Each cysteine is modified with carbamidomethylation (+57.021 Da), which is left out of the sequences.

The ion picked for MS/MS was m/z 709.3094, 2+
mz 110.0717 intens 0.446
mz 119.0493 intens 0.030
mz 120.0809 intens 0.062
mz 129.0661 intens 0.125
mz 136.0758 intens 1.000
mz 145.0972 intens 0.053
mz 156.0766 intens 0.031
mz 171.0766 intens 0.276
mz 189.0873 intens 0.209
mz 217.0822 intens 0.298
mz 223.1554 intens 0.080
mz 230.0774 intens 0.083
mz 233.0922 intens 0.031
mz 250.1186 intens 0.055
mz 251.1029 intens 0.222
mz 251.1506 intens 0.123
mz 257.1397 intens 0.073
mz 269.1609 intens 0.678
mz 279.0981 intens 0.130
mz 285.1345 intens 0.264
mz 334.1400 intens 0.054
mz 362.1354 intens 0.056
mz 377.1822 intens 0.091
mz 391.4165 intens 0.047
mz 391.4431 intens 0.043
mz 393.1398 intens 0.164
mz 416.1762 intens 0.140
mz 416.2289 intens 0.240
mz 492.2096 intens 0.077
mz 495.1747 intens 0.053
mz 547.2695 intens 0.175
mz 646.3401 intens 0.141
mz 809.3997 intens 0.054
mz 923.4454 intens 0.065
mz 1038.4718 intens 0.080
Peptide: TDYDNYVMFHL
Chance of being right: 99%
Modified residues: none | Elemental formula: C65H88N14O20S | Mass error: +1.6 ppm | Bond coverage: 8 of 10 | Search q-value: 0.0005 | Organism: Rattus norvegicus | Neutral mass: 1416.604 Da | Termini: one end was not made by the enzyme
Assigned peaks: [(269.1609, "y2"), (416.2289, "y3"), (547.2695, "y4"), (646.3401, "y5"), (809.3997, "y6"), (923.4454, "y7"), (1038.4718, "y8"), (217.0822, "b2"), (495.1747, "b4"), (251.1506, "y2-H2O"), (362.1354, "b3-H2O"), (189.0873, "a2"), (230.0774, "int DN"), (251.1029, "int DY-CO"), (257.1397, "int FH-CO"), (279.0981, "int DY"), (285.1345, "int FH"), (377.1822, "int NYV"), (393.1398, "int YDN"), (416.1762, "int MFH"), (492.2096, "int DNYV"), (110.0717, "imm H"), (120.0809, "imm F"), (136.0758, "imm Y")]

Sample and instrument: The sample originates from Rattus norvegicus. Sample conditions: method: nanoLC-MS/MS, data-dependent acquisition, label-free. Proteolytic enzyme: trypsin.